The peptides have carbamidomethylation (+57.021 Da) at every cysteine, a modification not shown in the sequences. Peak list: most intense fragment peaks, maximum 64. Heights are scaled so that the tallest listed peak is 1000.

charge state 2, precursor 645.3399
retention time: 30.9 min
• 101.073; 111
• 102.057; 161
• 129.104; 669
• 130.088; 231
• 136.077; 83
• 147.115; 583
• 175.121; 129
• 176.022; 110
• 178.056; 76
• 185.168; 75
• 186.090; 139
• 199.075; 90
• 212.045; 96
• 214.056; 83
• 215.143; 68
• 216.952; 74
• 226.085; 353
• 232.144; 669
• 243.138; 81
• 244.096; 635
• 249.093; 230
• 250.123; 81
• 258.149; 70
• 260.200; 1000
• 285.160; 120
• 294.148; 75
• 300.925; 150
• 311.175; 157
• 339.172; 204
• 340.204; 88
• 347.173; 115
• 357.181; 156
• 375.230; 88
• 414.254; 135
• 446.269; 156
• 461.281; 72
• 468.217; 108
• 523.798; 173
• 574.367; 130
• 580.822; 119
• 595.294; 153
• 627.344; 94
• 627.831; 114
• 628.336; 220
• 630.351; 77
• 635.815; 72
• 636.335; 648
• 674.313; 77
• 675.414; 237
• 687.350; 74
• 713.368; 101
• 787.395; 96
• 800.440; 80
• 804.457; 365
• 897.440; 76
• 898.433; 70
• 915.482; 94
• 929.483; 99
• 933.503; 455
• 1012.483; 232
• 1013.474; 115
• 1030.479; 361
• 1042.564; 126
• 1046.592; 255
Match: ENLEETKADLK (near certain)
Modified residues: none
Calculated mass: 1288.6511 Da
Cleavages seen: 10 of 10
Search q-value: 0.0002
Precursor neutral mass: 1288.665 Da
Order not shown by the fragments: none
Annotated peaks: {"y2+": 260.200, "y1-H2O+": 129.104, "precursor-H2O++": 636.335, "b2+": 244.096, "y1+": 147.115, "y8+": 933.503, "y7+": 804.457, "b9+": 1030.479, "b2-H2O+": 226.085, "y9+": 1046.592, "y6+": 675.414, "b9-H2O+": 1012.483, "y1-NH3+": 130.088, "b3-H2O+": 339.172, "y9++": 523.798, "a1+": 102.057, "b3+": 357.181, "y4+": 446.269, "y5+": 574.367, "y10++": 580.822, "b4-H2O+": 468.217, "y8-H2O+": 915.482, "y3+": 375.230, "int(LE)": 243.138, "b8-H2O+": 897.440, "b8-NH3+": 898.433, "int(LE-CO)": 215.143}

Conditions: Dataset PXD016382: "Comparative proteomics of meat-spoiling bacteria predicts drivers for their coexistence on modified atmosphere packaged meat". Enzymatic digestion was performed using trypsin. Instrument = Q Exactive HF-X; fragmentation = HCD.